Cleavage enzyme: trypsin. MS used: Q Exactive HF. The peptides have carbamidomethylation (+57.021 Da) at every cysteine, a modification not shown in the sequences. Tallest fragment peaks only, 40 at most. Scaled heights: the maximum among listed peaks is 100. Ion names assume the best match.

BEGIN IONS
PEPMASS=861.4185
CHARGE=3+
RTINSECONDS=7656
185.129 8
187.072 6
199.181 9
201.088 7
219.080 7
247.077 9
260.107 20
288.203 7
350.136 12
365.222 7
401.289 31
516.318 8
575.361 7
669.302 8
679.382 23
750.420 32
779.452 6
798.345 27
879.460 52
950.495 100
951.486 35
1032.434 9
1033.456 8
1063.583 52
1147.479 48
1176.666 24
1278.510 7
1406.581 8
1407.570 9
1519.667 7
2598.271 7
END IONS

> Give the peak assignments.
288.203: y2 +IR
401.289: y3 +L
516.318: y4 +D
679.382: y5 +Y
750.420: y6 +A
879.460: y7 +E
950.495: y8 +A
1063.583: y9 +I
1176.666: y10 +L
669.302: b6
798.345: b7 +E
1032.434: b9 +YA
1147.479: b10 +D
1278.510: b11 +M
1406.581: b12 +Q
1519.667: b13 +L
185.129: IA internal
187.072: AD internal
201.088: AE internal
219.080: DM-CO internal
247.077: DM internal
260.107: MQ internal
350.136: YAD internal

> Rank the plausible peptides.
M(ox)VHN(deam)GIEYADMQLIAEAYDLIR
Estimated confidence: good, 90%

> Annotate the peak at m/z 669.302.
m/z 669.302 is assigned as b6, that is, the first 6 residues (MVHNGI), charge 1+.

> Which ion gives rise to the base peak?
The annotation at m/z 950.495 is y8, which stands for the last 8 residues (AEAYDLIR), charge 1+.

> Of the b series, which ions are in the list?
b6, b7, b9, b10, b11, b12 and b13.

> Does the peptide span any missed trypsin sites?
None present.